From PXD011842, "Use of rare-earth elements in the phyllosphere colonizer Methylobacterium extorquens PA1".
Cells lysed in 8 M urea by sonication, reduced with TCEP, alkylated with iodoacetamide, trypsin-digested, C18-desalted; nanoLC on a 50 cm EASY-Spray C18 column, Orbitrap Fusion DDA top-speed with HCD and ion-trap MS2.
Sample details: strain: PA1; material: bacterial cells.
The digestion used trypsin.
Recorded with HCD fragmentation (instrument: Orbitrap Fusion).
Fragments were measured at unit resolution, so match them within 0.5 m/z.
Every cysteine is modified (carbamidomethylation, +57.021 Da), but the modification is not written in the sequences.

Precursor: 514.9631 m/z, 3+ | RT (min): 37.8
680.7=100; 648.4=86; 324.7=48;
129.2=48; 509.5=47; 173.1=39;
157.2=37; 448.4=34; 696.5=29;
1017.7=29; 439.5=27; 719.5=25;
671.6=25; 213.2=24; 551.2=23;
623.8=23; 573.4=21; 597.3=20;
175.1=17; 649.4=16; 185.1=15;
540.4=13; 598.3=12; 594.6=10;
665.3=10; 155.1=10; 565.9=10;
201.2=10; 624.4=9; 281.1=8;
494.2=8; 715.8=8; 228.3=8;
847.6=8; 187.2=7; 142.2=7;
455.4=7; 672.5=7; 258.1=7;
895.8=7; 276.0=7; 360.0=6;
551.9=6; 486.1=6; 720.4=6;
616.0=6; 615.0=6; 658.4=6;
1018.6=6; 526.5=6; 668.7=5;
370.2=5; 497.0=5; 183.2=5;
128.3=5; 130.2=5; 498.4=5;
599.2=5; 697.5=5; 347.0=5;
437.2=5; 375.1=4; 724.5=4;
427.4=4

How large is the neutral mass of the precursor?
Evaluating 3 × (m/z − 1.00728) gives 1541.867 Da.

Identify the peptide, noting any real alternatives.
GGLKVAAVKAPGFGDR
Probability: 99%
Other candidates: none found

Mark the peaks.
y6+ 648.4 | y6++ 324.7 | y1-H2O+ 157.2 | b10++ 448.4 | b8+ 696.5 | y10+ 1017.7 | b10-H2O++ or y13+++ 439.5 | y7+ 719.5 | y5+ 551.2 | b7+ 597.3 | y1+ 175.1 | y6+ isotope 649.4 | y12++ 594.6 | y4+ 494.2 | y8+ 847.6 | b5+ 455.4 | b10+ 895.8 | y7+ isotope 720.4 | y13++ 658.4 | y10+ isotope 1018.6 | b6+ 526.5 | b11++ 497.0 | b8+ isotope 697.5

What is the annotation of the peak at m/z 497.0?
The ion at m/z 497.0 is b11++, corresponding to the first 11 residues (GGLKVAAVKAP), charge 2+.